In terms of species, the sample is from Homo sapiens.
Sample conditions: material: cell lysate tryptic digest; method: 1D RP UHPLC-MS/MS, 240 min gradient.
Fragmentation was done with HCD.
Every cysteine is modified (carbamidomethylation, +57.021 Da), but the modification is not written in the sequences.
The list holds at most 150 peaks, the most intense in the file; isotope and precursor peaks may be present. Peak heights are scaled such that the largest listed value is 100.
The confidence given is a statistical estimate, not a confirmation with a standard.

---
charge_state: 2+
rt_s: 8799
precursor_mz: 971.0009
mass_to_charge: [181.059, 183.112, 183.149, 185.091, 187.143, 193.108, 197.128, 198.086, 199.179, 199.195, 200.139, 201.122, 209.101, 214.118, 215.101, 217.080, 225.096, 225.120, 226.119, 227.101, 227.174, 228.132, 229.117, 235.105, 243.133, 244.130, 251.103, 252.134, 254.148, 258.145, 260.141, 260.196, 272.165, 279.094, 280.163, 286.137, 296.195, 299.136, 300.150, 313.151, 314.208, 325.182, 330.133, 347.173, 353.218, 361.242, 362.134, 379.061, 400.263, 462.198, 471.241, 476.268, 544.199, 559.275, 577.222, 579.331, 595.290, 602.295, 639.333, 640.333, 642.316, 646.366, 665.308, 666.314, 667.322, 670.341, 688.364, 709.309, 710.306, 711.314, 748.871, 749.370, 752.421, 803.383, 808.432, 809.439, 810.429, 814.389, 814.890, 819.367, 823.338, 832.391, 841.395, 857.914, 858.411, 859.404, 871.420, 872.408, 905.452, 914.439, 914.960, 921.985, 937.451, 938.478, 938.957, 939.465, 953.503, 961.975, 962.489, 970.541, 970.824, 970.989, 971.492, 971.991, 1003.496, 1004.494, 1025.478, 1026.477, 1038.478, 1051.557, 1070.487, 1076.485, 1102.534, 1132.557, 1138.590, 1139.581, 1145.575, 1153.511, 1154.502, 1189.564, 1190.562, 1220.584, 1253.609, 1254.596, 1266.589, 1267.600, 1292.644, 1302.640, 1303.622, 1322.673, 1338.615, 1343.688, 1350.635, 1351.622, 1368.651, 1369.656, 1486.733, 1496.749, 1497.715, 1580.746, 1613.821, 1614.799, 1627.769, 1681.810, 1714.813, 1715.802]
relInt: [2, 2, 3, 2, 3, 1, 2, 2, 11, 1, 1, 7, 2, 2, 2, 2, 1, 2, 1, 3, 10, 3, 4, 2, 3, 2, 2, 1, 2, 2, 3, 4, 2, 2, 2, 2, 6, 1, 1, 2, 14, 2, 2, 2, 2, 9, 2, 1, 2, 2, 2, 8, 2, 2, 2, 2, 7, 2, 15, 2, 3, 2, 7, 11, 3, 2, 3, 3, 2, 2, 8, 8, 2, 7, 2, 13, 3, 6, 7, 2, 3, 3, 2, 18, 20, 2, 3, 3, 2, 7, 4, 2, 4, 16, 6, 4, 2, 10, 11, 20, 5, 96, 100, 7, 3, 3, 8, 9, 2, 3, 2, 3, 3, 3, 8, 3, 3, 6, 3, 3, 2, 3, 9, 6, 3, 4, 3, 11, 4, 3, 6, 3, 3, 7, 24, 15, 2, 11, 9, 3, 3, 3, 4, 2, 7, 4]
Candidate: LLSMKDDSIEGIYDTLK
Certainty: 0.99
Alternatives: -
Formula: C85H141N19O30S
Precursor error: +3.1 ppm
Intensity explained: 69%
Cleavages seen: 15 of 16
Precursor neutral mass: 1939.987 Da
Order not fixed by the main ion series: L16-K17
Peak assignments: 183.112 = internal LS-18, 199.179 = a2, 201.122 = internal LS, 217.080 = internal DT, 225.120 = internal IE-18, 227.174 = b2, 243.133 = internal IE, 251.103 = internal YD-28, 260.141 = internal MK, 260.196 = y2, 279.094 = internal YD, 296.195 = b3-18, 300.150 = internal IEG, 314.208 = b3, 347.173 = internal SMK, 361.242 = y3, 462.198 = internal SMKD, 476.268 = y4, 595.290 = b11^2, 639.333 = y5, 640.333 = y5 iso1, 688.364 = b6, 748.871 = y13^2, 749.370 = y13^2 iso1, 752.421 = y6, 803.383 = b7, 809.439 = y7, 814.389 = y14^2, 814.890 = y14^2 iso1, 832.391 = b15-18^2, 841.395 = b15^2, 857.914 = y15^2, 858.411 = y15^2 iso1, 872.408 = b8-18, 905.452 = y16-18^2, 914.439 = y16^2, 938.478 = y8, 961.975 = prec-18^2, 962.489 = prec-17^2, 970.989 = prec^2, 971.492 = prec^2 iso1, 971.991 = prec^2 iso2, 1003.496 = b9, 1004.494 = b9 iso1, 1051.557 = y9, 1132.557 = b10, 1138.590 = y10, 1189.564 = b11, 1190.562 = b11 iso1, 1253.609 = y11, 1302.640 = b12, 1350.635 = y12-18, 1351.622 = y12-17, 1368.651 = y12, 1369.656 = y12 iso1, 1496.749 = y13, 1580.746 = b14, 1627.769 = y14, 1681.810 = b15, 1714.813 = y15, 1715.802 = y15 iso1